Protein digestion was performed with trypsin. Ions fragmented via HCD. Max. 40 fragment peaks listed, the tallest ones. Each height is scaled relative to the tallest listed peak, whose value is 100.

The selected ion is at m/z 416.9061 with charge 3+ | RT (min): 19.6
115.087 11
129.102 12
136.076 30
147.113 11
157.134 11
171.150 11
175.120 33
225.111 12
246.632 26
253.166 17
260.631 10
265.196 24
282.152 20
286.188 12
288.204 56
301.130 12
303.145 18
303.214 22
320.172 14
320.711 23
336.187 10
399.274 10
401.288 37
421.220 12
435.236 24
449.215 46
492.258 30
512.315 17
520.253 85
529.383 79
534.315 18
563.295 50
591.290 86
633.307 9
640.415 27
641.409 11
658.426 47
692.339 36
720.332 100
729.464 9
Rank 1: YREAAEIIRK
How sure: 99%
Mods: none; Molecular formula: C55H93N17O16; Calculated monoisotopic mass: 1247.6986 Da; Precursor error: -1.7 ppm; Explained intensity: 73%; Measured neutral mass: 1247.696 Da; Order not fixed by the main ion series: Y1-R2
Fragment annotation: y1-H2O+ at 129.102; imm Y at 136.076; y1+ at 147.113; b3++ at 225.111; b4++ at 260.631; y4++ at 265.196; y2-NH3+ at 286.188; b2-NH3+ at 303.145; y2+ at 303.214; b2+ at 320.172; y5-H2O++ at 320.711; y3-NH3+ at 399.274; a3+ at 421.220; b3+ at 449.215; a4+ at 492.258; b4+ at 520.253; y4+ at 529.383; y9-H2O++ at 534.315; a5+ at 563.295; b5+ at 591.290; y5-H2O+ at 640.415; y5+ at 658.426; a6+ at 692.339; b6+ at 720.332; y6+ at 729.464